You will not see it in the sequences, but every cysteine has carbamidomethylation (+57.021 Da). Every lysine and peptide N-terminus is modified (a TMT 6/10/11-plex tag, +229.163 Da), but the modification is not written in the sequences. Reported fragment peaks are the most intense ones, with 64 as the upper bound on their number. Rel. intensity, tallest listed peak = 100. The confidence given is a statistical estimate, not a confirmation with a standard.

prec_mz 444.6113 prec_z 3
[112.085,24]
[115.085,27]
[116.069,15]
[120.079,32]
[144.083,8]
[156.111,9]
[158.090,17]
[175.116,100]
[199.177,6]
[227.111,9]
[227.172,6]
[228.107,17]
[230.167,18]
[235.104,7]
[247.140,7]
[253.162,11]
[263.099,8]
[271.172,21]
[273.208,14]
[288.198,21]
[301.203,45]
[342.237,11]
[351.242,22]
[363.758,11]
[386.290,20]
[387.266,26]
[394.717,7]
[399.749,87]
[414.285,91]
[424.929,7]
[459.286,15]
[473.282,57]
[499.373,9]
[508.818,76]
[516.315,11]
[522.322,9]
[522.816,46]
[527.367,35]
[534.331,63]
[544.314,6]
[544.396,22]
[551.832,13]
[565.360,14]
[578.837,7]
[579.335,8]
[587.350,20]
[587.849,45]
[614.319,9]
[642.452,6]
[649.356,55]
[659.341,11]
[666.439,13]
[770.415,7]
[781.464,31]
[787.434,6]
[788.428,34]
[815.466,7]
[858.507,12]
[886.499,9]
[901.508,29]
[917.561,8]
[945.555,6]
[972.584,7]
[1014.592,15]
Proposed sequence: ALLRDFVIR
Match confidence: almost certain
Elemental formula: C59[13C]4H107N16[15N]O14
Theoretical neutral mass: 1330.8288 Da
Error: -12.5 ppm
Explained intensity: 69%
Backbone bonds with an ion: 8 of 8
From protein: Neuronal-specific septin-3 (Septin3, Q9Z1S5)
Organism: Mus musculus
Specificity: one end was not made by the enzyme
Interpreted peaks: imm(R-NH3) (112.085) | imm(F) (120.079) | y1-NH3 (158.090) | y1 (175.116) | int. LL-CO (199.177) | int. LL (227.172) | tag ion (230.167) | int. DF-CO (235.104) | int. FV (247.140) | int. DF (263.099) | y2-NH3 (271.172) | a1 (273.208) | y2 (288.198) | b1 (301.203) | b4^2+ (342.237) | a2 (386.290) | y3 (387.266) | y6-NH3^2+ (394.717) | b5^2+ (399.749) | b2 (414.285) | b6^2+ (473.282) | a3 (499.373) | y8^2+ (516.315) | b7^2+ (522.816) | b3 (527.367) | y4 (534.331) | y5 (649.356) | b4-NH3 (666.439) | b5-NH3 (781.464) | y6-NH3 (788.428) | y7-NH3 (901.508) | a6 (917.561) | b6 (945.555) | y8-NH3 (1014.592)

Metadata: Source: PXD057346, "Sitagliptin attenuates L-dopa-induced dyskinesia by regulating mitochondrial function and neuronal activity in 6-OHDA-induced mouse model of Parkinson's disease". Sample origin: Mus musculus. Digest: trypsin. Acquired on Orbitrap Exploris 240 with HCD.